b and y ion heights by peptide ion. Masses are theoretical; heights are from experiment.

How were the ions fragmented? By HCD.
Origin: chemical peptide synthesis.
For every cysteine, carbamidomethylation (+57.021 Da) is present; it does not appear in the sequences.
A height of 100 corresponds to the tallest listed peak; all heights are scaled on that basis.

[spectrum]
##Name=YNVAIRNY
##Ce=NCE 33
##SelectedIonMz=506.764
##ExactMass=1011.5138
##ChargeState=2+
MZ | rel. int. | label
----- | ----- | -----
636.346 | 100 | y5
735.415 | 71 | y6
278.114 | 70 | b2
565.309 | 48 | y4
849.458 | 35 | y7
452.225 | 19 | y3
182.081 | 9 | y1
377.182 | 9 | b3
448.219 | 3 | b4
296.124 | 2 | y2
831.447 | 2 | b7
425.233 | 1 | y7++
717.404 | 1 | b6

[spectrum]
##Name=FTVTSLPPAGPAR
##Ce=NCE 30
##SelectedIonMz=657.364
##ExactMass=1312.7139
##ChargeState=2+
MZ | rel. int. | label
----- | ----- | -----
665.373 | 100 | y7
966.537 | 20 | y10
865.489 | 15 | y9
778.457 | 11 | y8
333.190 | 9 | y7++
1065.605 | 7 | y11
249.123 | 6 | b2
568.320 | 5 | y6
449.239 | 3 | b4
649.356 | 3 | b6
175.119 | 2 | y1
348.192 | 2 | b3
536.271 | 2 | b5

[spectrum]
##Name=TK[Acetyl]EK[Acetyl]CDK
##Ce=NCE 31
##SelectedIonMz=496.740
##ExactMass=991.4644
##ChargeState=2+
MZ | rel. int. | label
----- | ----- | -----
721.319 | 100 | y5
272.160 | 37 | b2
592.276 | 28 | y4
446.216 | 21 | y6++
422.170 | 19 | y3
147.113 | 17 | y1
891.424 | 6 | y6

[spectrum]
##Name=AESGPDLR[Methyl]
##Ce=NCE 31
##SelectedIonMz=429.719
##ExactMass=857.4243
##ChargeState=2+
MZ | rel. int. | label
----- | ----- | -----
302.219 | 100 | y2
658.352 | 87 | y6
201.087 | 51 | b2
257.653 | 41 | y4++
571.320 | 24 | y5
514.298 | 18 | y4
189.135 | 15 | y1
286.164 | 12 | y5++
417.246 | 11 | y3
288.119 | 3 | b3
329.680 | 2 | y6++
787.394 | 2 | y7

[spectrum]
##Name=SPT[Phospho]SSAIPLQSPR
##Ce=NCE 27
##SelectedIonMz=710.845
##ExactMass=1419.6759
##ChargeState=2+
MZ | rel. int. | label
----- | ----- | -----
697.399 | 100 | y6
724.291 | 14 | b7
810.483 | 14 | y7
881.520 | 12 | y8
968.552 | 10 | y9
611.207 | 8 | b6
1055.584 | 7 | y10
185.092 | 5 | b2
359.204 | 5 | y3
667.329 | 4 | y12++
453.138 | 3 | b4
175.119 | 2 | y1
272.172 | 2 | y2
366.106 | 2 | b3
487.262 | 2 | y4
540.170 | 2 | b5
600.346 | 2 | y5